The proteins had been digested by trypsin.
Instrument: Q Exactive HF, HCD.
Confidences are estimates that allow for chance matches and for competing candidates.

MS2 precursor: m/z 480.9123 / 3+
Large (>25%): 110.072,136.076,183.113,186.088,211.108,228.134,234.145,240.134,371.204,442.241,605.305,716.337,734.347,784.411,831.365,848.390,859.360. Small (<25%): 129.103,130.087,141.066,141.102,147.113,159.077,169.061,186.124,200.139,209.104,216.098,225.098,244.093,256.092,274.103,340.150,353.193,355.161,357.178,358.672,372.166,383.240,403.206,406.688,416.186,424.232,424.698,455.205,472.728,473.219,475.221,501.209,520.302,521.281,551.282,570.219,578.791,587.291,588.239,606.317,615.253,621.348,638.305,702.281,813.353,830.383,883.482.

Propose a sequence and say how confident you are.
ANVDGTVYTHHVK
How sure: very strong
Other contenders: -

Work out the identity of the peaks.
  110.072 imm H
  129.103 y1-H2O
  130.087 y1-NH3
  136.076 imm Y
  147.113 y1
  169.061 b2-NH3
  186.088 b2
  256.092 int(DGT-H2O)
  274.103 int(DGT)
  383.240 y3
  442.241 y7 2+
  520.302 y4
  521.281 y9 2+
  578.791 y10 2+
  621.348 y5
  784.411 y6
  883.482 y7

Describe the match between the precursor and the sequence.
The computed m/z is 480.9125; the error is therefore -0.5 ppm.

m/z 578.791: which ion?
m/z 578.791, ion y10 2+, the last 10 residues (DGTVYTHHVK), charge 2+.